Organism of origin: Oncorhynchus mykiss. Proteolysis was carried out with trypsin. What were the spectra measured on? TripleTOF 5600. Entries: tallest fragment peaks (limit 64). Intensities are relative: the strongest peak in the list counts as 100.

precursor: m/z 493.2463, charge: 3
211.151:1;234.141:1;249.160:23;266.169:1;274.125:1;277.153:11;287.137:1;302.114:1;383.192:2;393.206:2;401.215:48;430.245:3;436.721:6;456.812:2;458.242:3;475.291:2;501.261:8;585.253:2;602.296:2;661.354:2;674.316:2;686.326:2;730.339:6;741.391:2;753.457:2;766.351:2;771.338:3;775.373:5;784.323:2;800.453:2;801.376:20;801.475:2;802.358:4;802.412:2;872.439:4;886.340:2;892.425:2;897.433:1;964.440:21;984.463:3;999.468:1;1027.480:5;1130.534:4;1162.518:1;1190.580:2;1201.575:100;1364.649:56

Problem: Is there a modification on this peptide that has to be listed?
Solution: No, there is none to report.

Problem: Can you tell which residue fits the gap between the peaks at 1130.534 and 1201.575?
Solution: With a residue mass of 71.037, alanine (A) matches the gap of 71.041.

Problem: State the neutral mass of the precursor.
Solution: 1476.717 Da, i.e. (m/z − 1.00728) × 3.

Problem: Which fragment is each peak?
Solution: 401.215 [y3 +PER]; 801.376 [y6 +ERD]; 501.261 [y8^2+ +SL]; 1130.534 [y9 +E]; 1201.575 [y10 +A]; 1364.649 [y11 +Y]; 277.153 [b2 +IY]; 287.137 [y2-NH3]; 897.433 [y7-NH3]; 984.463 [y8-NH3]; 674.316 [y11-NH3^2+]; 249.160 [a2]

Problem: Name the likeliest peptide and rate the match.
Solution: IYAESLERDPER
Est. probability: 99%
Not ruled out: n/a